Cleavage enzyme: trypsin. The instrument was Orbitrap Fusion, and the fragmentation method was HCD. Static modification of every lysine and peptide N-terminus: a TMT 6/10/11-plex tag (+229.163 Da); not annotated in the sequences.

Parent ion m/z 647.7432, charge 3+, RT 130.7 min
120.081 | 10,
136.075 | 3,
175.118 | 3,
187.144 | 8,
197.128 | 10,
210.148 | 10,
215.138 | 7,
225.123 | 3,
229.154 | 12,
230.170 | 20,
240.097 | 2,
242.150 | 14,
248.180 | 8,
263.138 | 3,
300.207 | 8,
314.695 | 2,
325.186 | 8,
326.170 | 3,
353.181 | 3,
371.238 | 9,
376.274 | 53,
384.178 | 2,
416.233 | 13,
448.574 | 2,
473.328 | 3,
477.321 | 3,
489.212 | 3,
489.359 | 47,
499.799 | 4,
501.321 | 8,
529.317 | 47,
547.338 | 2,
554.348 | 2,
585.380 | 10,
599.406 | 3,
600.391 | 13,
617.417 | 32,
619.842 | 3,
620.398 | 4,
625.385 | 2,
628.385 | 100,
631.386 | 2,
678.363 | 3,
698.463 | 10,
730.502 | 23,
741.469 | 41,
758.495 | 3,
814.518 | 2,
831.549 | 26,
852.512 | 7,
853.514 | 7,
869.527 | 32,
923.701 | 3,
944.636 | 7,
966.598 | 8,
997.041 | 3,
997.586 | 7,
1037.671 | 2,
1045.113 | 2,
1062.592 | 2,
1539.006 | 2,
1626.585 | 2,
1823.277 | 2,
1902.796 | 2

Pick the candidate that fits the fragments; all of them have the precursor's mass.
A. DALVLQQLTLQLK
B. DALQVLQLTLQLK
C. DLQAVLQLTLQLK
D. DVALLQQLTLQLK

Answer: A (DALVLQQLTLQLK). b and y ions that find a matching peak: 12 for A, 10 for B, 8 for C and 10 for D.

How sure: very high, 99%
Ions assigned: 187.14 [internal LT-CO] | 197.13 [internal LT-H2O] | 215.14 [internal LT] | 230.17 [intact tag] | 242.15 [internal LQ] | 376.27 [y_1] | 416.23 [b_2] | 489.36 [y_2] | 501.32 [a_3] | 529.32 [b_3] | 599.41 [y_3-H2O] | 600.39 [y_3-NH3] | 617.42 [y_3] | 628.39 [b_4] | 730.50 [y_4] | 741.47 [b_5] | 814.52 [y_5-NH3] | 831.55 [y_5] | 869.53 [b_6] | 944.64 [y_6] | 997.59 [b_7]